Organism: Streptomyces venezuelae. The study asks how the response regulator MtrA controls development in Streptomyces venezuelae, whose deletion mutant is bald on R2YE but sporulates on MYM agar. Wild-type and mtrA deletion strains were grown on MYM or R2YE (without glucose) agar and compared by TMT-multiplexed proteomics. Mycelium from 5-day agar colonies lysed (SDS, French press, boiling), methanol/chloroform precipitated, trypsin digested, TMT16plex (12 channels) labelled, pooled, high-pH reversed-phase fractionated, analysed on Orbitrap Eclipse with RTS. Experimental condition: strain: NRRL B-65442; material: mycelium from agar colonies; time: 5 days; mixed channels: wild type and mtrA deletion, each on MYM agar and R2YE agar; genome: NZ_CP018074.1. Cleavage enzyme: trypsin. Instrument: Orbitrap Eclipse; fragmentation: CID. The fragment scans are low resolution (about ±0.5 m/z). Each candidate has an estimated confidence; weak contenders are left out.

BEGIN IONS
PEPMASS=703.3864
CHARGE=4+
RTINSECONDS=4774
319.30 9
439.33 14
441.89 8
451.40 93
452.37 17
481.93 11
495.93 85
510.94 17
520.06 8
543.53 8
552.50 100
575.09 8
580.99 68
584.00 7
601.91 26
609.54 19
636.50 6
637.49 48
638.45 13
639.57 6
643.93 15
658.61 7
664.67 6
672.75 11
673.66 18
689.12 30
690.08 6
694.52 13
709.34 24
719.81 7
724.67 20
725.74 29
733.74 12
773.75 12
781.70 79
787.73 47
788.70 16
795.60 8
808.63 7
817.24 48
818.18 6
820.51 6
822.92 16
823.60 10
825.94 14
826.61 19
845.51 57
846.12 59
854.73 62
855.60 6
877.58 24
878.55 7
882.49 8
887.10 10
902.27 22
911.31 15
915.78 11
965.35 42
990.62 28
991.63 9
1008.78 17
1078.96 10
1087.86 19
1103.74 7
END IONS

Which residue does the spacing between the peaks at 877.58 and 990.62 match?
Between the peaks lies a gap of 113.04, matching leucine or isoleucine (L/I), for which the residue mass is 113.08.

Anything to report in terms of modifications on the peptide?
Yes (a TMTpro tag on the N-terminus and a TMTpro tag on K22).

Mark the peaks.
* 451.40 = y1
* 637.49 = y2
* 319.30 = y2^2
* 795.60 = y4
* 882.49 = y5
* 441.89 = y5^2
* 520.06 = y7^2
* 584.00 = y8^2
* 733.74 = y11^2
* 825.94 = y13^2
* 854.73 = y14^2
* 911.31 = y15^2
* 820.51 = b5
* 877.58 = b6
* 990.62 = b7
* 1103.74 = b8
* 673.66 = b11^2
* 709.34 = b12^2
* 773.75 = b13^2
* 822.92 = b14^2
* 887.10 = b15^2
* 915.78 = b16^2
* 965.35 = b17^2
* 1008.78 = b18^2
* 1087.86 = b20^2
* 664.67 = b11-18^2
* 452.37 = y1 iso1
* 638.45 = y2 iso1
* 878.55 = b6 iso1
* 991.63 = b7 iso1

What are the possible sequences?
(tmtpro)-EVGTEGILGGQAEVQGVSGTWK(tmtpro) [99%]

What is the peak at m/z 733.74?
The peak at m/z 733.74 belongs to y11^2, i.e. the last 11 residues (AEVQGVSGTWK), charge 2+.

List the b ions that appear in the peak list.
b5, b6, b7, b8, b11, b12, b13, b14, b15, b16, b17, b18 and b20.

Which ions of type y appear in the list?
y1, y2, y4, y5, y7, y8, y11, y13, y14 and y15.

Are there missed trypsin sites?
Missed sites: 0.